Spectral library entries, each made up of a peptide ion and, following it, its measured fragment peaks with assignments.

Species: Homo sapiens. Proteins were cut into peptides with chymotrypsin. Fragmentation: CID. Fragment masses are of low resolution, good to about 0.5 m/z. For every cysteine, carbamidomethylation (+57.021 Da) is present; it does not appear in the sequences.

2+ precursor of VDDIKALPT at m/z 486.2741
215.14: 2 <b2>
217.15: 5 <y2>
231.19: 12
232.15: 2
329.29: 2
330.20: 2
370.95: 5
392.44: 1
394.83: 1
398.27: 1
406.38: 1
411.61: 2
412.47: 3
420.54: 100
426.83: 2
443.23: 2
463.41: 1
464.58: 1
467.60: 11
468.31: 7
474.87: 2
477.17: 37 <p-H2O++>
477.91: 6
480.01: 2
529.20: 13 <y5>
566.89: 6
579.24: 1
580.93: 1
585.19: 2
586.15: 1
587.70: 2
588.37: 1
604.37: 3
641.40: 1
642.43: 3
643.64: 1
670.53: 1
740.45: 26 <y7-NH3>
741.41: 16 <y7-NH3 13C>
742.46: 4
755.42: 11 <b7>
756.40: 3 <b7 13C>
757.44: 7 <y7>
758.40: 2 <y7 13C>
839.50: 13
840.48: 8
841.46: 2
Confidence: very likely

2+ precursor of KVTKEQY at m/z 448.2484
129.13: 5
182.07: 3 <y1>
183.15: 3
211.17: 2 <b2-NH3>
228.21: 3 <b2>
230.19: 1
283.19: 1
292.13: 2
293.16: 2 <y2-NH3>
326.54: 1
329.31: 4 <b3>
330.32: 1
335.43: 2
340.50: 3
344.13: 1
349.31: 6
358.01: 5
359.09: 2
366.87: 8
369.17: 1
382.21: 1
383.68: 2
390.27: 1
391.40: 2
404.07: 1
413.92: 1
416.05: 7
417.02: 4
417.96: 2
421.24: 2
422.15: 2 <y3-NH3>
425.59: 5
426.45: 5
429.48: 1
430.18: 4
431.00: 15
432.11: 8
433.33: 1
436.34: 2
439.10: 14 <y3>
439.86: 100
441.00: 3
442.01: 19
457.42: 1
458.31: 1
496.38: 1
521.59: 2
550.31: 1
551.29: 2
567.29: 3 <y4>
568.32: 6 <b5-H2O>
569.32: 2
586.35: 3 <b5>
651.30: 2
668.40: 32 <y5>
669.35: 10 <y5 13C>
697.41: 2 <b6-NH3>
714.42: 4 <b6>
715.43: 1 <b6 13C>
732.46: 1
749.37: 1
750.35: 1
767.39: 35 <y6>
768.37: 11 <y6 13C>
Confidence: near certain

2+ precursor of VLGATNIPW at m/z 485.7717
188.02: 3
205.14: 6 <y1>
213.18: 3 <b2>
233.07: 4
251.08: 23
252.09: 4
267.08: 3
292.24: 4
302.21: 100 <y2>
303.15: 9
320.14: 4
338.14: 11
339.18: 4
341.22: 3 <b4>
353.20: 2
355.09: 3
373.10: 70
374.11: 28
383.73: 4
411.29: 3
413.24: 2
414.43: 3
415.30: 16 <y3>
418.08: 3
425.31: 5
428.30: 3
429.18: 19
430.17: 9
439.22: 6
440.21: 7
442.33: 4 <b5>
448.09: 6
449.24: 3
450.20: 4
455.13: 2
463.93: 4
464.95: 8
467.29: 16
468.25: 21
469.32: 6
470.92: 4
471.65: 3
476.67: 16 <p-H2O++>
477.32: 19
478.45: 4
479.29: 5
556.32: 10 <b6>
597.54: 3
598.35: 3
613.51: 2
614.34: 3
630.35: 3 <y5>
645.53: 5
651.37: 11 <b7-H2O>
652.33: 16 <b7-NH3>
653.30: 4 <b7-NH3 13C>
669.38: 90 <b7>
670.39: 17 <b7 13C>
671.32: 3
716.40: 6
724.41: 2
758.40: 5 <y7>
766.45: 8 <b8>
829.43: 7
Confidence: very likely
Also possible: LVSQQLPW [long shot]